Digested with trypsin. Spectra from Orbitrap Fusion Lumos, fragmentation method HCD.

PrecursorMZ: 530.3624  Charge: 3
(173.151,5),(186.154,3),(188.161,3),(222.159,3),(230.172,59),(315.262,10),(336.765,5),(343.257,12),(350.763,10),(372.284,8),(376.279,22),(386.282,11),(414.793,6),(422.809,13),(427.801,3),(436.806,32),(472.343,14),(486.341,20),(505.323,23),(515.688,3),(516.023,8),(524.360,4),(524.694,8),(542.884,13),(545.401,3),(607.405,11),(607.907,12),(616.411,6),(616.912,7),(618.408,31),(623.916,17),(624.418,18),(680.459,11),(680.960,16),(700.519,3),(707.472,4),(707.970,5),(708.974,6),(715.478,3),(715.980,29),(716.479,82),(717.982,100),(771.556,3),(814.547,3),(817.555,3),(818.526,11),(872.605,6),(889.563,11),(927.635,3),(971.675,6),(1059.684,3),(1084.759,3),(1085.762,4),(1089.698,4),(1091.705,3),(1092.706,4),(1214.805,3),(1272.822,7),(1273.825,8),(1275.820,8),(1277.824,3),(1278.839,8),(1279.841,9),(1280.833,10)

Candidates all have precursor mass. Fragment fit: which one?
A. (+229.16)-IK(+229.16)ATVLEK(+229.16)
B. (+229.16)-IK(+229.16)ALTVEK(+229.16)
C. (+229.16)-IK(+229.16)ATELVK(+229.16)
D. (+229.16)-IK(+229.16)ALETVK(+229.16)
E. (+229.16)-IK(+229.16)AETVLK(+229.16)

A
Matched b and y ions: 18 for A, 13 for B, 12 for C, 10 for D and 10 for E.

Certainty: 99%
Labelled peaks: 230.172 cleaved tag, 315.262 a1, 343.257 b1, 350.763 b2 2+, 376.279 y1, 386.282 b3 2+, 427.801 b4-H2O 2+, 436.806 b4 2+, 486.341 b5 2+, 505.323 y2, 524.360 precursor-H2O 3+, 542.884 b6 2+, 607.405 b7 2+, 607.907 b7 2+ iso1, 618.408 y3, 623.916 y7 2+, 624.418 y7 2+ iso1, 700.519 b2, 771.556 b3, 818.526 y5, 872.605 b4, 889.563 y6, 971.675 b5, 1084.759 b6, 1085.762 b6 iso1